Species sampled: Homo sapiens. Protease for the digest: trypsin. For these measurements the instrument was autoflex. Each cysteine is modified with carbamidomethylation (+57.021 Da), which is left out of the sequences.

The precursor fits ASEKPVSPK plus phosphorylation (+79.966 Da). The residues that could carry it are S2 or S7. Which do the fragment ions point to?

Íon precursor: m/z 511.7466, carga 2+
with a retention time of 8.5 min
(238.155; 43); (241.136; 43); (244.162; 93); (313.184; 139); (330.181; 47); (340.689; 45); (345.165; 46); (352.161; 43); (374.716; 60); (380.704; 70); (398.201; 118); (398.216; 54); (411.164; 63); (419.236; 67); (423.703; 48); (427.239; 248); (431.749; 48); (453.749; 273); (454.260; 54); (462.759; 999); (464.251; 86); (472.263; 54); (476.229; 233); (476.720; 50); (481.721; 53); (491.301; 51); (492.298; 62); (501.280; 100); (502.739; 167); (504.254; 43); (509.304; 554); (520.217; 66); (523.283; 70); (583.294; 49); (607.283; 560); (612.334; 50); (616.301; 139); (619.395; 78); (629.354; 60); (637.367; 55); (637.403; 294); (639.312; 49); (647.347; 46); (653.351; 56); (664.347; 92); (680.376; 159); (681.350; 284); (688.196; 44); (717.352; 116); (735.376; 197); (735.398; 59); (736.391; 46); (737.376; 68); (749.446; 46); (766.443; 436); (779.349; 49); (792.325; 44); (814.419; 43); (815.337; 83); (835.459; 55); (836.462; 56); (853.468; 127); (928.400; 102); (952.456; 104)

Fits S7, not S2: y3 at 411.164, y5 at 607.283 and y6 at 735.376. Assigned site S7: ASEKPVS(ph)PK.

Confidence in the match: 99%
Interpreted peaks:
m/z 462.759: p-H3PO4^2
m/z 607.283: y5
m/z 509.304: y5-H3PO4
m/z 766.443: y7-H3PO4
m/z 637.403: y6-H3PO4
m/z 681.350: b7-H3PO4
m/z 427.239: y8-H3PO4^2
m/z 476.229: y8^2
m/z 735.376: y6
m/z 502.739: p-H2O^2
m/z 313.184: y3-H3PO4
m/z 853.468: y8-H3PO4
m/z 398.201: b4-H2O
m/z 244.162: y2
m/z 411.164: y3
m/z 612.334: b6